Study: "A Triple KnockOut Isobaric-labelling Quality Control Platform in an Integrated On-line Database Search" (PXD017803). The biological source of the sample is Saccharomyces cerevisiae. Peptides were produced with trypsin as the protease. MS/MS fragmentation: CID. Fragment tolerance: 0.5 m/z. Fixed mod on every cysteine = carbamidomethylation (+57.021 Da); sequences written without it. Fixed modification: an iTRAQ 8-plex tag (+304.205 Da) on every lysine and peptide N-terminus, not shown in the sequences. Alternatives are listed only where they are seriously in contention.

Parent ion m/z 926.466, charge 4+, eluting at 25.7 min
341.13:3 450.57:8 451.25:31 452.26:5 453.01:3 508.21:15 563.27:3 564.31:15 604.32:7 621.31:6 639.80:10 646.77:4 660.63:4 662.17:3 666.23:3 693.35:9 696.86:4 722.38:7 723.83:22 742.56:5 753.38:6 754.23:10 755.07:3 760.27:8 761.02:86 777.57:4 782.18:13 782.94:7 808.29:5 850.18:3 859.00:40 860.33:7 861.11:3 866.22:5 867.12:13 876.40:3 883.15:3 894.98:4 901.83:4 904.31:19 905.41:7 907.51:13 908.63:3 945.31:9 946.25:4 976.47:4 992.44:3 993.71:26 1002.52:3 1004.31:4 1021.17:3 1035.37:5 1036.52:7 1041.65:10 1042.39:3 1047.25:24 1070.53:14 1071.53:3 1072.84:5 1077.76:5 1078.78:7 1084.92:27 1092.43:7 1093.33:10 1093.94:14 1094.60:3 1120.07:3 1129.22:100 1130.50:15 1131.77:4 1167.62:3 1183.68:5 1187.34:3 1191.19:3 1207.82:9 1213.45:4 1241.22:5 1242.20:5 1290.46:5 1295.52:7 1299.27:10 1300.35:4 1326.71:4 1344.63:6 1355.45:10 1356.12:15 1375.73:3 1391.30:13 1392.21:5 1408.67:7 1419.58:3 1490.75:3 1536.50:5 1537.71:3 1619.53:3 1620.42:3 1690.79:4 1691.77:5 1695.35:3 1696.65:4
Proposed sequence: ELESAAYDHAEPVQPEDAPQDIANDELK [98%]
Intensity explained: 43%
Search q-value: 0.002
Residues whose order the peaks leave open: E1-E11, P12-V13, Q14-D17, P19-D21
Ions assigned: 451.25 -> y1 | 564.31 -> y2 | 693.35 -> y3 | 808.29 -> y4 | 723.83 -> y10++ | 761.02 -> b11++ | 859.00 -> b13++ | 1093.94 -> b17++ | 1129.22 -> b18++ | 1299.27 -> b21++ | 1356.12 -> b22++ | 1391.30 -> b23++ | 976.47 -> y6-NH3 | 993.71 -> y6 or y15++ | 452.26 -> y1 iso1